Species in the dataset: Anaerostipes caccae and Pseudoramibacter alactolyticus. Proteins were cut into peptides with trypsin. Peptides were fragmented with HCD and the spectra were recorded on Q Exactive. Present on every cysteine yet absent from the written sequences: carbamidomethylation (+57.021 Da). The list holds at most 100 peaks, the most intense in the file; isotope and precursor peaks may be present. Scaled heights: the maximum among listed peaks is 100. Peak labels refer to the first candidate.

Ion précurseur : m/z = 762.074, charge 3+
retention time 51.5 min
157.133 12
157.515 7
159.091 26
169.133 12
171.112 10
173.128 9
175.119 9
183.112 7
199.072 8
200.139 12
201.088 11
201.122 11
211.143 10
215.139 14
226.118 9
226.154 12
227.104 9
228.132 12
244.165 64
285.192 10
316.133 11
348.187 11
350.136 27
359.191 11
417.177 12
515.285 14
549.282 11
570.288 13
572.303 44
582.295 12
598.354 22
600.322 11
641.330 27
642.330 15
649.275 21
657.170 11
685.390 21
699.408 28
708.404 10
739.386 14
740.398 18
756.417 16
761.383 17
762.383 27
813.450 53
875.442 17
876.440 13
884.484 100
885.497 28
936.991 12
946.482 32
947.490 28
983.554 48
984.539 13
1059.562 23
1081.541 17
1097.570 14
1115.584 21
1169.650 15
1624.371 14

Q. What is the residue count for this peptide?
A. 23 residues in total.

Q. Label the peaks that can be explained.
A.
y2 244.165
y3 359.191
y5 515.285
y6 572.303
y7 685.390
y8 756.417
y9 813.450
y10 884.484
y11 983.554
y12 1169.650
b2 200.139
b6 598.354
b7 699.408
b11 1115.584
y2-H2O 226.154
y8-NH3 739.386
b2-NH3 183.112
b11-H2O 1097.570
b11-H2O++ 549.282
internal LG 171.112
internal VT-CO 173.128
internal VT 201.122
internal VAG 228.132
internal PM(+15.99)A 316.133
imm(W) 159.091

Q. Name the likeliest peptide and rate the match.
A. AKELGVTPM(+15.99)ATWVAGALGGVDPK
Reliability: 99%

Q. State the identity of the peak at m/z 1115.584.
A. m/z 1115.584 is b11: the first 11 residues (AKELGVTPMAT), charge 1+.

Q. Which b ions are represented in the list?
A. b2, b6, b7 and b11.

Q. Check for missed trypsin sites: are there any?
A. n = 1; after K2.